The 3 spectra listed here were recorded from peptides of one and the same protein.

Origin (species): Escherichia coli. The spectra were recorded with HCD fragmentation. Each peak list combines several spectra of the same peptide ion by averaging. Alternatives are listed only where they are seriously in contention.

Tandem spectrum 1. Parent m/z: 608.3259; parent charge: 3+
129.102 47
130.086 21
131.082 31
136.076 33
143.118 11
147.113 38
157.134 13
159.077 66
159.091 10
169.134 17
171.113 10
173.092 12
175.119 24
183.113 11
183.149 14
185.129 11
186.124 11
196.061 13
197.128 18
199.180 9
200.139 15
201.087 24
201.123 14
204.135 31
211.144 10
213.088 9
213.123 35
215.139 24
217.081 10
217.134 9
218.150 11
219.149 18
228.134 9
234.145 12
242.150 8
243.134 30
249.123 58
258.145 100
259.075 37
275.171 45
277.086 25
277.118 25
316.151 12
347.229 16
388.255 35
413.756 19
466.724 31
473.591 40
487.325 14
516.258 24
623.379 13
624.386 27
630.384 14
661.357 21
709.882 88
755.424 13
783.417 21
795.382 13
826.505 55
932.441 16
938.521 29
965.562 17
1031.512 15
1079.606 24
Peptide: SAVFPGGQGGPLMHVIAGK (very high)
Matched peaks:
  129.102 y1-H2O
  130.086 y1-NH3
  131.082 a2
  147.113 y1
  159.077 b2
  186.124 y2-H2O
  204.135 y2
  242.150 IAG internal
  258.145 b3
  275.171 y3
  388.255 y4
  487.325 y5
  624.386 y6
  661.357 y14^2
  709.882 y15^2
  755.424 y7
  783.417 y16^2
  965.562 y9
  1079.606 y11

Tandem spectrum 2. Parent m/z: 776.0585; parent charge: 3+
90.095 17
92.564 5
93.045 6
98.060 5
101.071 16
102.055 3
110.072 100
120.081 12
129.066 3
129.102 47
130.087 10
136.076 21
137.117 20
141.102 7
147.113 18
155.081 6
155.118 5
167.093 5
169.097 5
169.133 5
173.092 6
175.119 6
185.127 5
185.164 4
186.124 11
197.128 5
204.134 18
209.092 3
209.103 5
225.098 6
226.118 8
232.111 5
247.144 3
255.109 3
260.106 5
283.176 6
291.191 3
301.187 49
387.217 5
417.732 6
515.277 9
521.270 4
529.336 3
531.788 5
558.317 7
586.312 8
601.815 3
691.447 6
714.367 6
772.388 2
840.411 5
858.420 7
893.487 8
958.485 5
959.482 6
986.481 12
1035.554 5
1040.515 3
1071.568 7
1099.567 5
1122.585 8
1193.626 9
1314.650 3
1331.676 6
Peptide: RVMQAQGSQLTNKYAEGYPGK (very high)
Matched peaks:
  101.071 immonium Q
  102.055 immonium E
  120.081 b2-NH3^2
  129.102 y1-H2O
  130.087 y1-NH3
  136.076 immonium Y
  147.113 y1
  186.124 y2-H2O
  204.134 y2
  283.176 y3-H2O
  301.187 y3
  387.217 b3
  515.277 b4
  521.270 y5
  558.317 a5
  586.312 b5
  714.367 b6
  840.411 b8-H2O
  858.420 b8
  958.485 a9
  959.482 a9 M+1
  986.481 b9
  1071.568 a10
  1099.567 b10
  1314.650 b12

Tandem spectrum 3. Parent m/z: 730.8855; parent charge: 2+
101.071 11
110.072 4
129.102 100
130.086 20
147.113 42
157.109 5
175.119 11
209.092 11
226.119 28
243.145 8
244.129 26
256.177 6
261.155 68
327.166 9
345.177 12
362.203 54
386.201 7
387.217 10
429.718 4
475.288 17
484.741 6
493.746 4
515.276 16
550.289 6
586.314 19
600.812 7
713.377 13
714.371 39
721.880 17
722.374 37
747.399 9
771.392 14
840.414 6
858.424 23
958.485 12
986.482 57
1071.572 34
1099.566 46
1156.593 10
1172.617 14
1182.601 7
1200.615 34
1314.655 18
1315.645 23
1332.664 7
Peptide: RVMQAQGSQLTNK (very high)
Matched peaks:
  101.071 immonium Q
  129.102 y1-H2O
  130.086 y1-NH3
  147.113 y1
  243.145 y2-H2O
  244.129 y2-NH3
  256.177 b2
  261.155 y2
  345.177 y3-NH3
  362.203 y3
  386.201 b7^2
  387.217 b3
  429.718 b8^2
  475.288 y4
  484.741 b9-H2O^2
  493.746 b9^2
  515.276 b4
  550.289 b10^2
  586.314 b5
  600.812 b11^2
  714.371 b6
  721.880 parent-H2O^2
  722.374 parent-NH3^2
  747.399 y7
  771.392 b7
  840.414 b8-H2O
  858.424 b8
  958.485 a9
  986.482 b9
  1071.572 a10
  1099.566 b10
  1172.617 a11
  1182.601 b11-H2O
  1200.615 b11
  1314.655 b12
  1315.645 b12 M+1

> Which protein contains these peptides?
Serine hydroxymethyltransferase (glyA, P0A825).

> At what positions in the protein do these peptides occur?
RVMQAQGSQLTNK (42-54), RVMQAQGSQLTNKYAEGYPGK (42-62), SAVFPGGQGGPLMHVIAGK (254-272).

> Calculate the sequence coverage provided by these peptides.
10%, that is 40 of 417 residues.